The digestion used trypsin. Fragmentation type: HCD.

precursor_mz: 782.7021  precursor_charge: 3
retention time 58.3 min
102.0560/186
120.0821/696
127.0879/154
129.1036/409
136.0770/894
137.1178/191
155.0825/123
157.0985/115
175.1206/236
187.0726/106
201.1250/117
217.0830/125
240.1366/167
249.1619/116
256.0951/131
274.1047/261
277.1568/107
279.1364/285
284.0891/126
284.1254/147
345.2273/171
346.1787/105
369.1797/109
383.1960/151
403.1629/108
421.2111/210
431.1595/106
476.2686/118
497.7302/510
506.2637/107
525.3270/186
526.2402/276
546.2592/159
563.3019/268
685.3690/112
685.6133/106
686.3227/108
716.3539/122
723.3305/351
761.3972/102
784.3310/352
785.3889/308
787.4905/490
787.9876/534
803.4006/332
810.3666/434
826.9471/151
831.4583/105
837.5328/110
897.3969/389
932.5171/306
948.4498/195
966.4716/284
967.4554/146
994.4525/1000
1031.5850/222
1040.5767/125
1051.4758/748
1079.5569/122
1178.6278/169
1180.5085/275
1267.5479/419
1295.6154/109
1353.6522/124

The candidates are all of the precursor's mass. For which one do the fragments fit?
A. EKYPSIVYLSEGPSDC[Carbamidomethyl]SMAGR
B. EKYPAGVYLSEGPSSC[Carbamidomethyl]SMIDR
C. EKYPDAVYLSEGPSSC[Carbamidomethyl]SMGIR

The answer is C.

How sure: very strong, 99%
Ion assignments:
- y(1) +R, 175.1206
- y(3) +GI, 345.2273
- y(4) +M, 476.2686
- y(5) +S, 563.3019
- y(6) +C[Carbamidomethyl], 723.3305
- y(7) +S, 810.3666
- y(8) +S, 897.3969
- y(9) +P, 994.4525
- y(9)^2+, 497.7302
- y(10) +G, 1051.4758
- y(10)^2+, 526.2402
- y(11) +E, 1180.5085
- y(12) +S, 1267.5479
- b(3) +EKY, 421.2111
- b(7), 803.4006
- b(8) +Y, 966.4716
- b(9) +L, 1079.5569
- b(11) +SE, 1295.6154
- b(2)-18, 240.1366
- b(6)-18, 686.3227
- b(7)-18, 785.3889
- b(8)-18, 948.4498
- b(13)-18^2+, 716.3539
- a(1), 102.0560
- int(GP-28), 127.0879
- int(GP), 155.0825
- int(DA), 187.0726
- int(LS), 201.1250
- int(SE), 217.0830
- int(YL-28), 249.1619
- int(SEG-18), 256.0951
- int(SEG), 274.1047
- int(YL), 277.1568
- int(PDA), 284.1254
- int(PDAV), 383.1960
- int(PDAVY), 546.2592
- imm(Y), 136.0770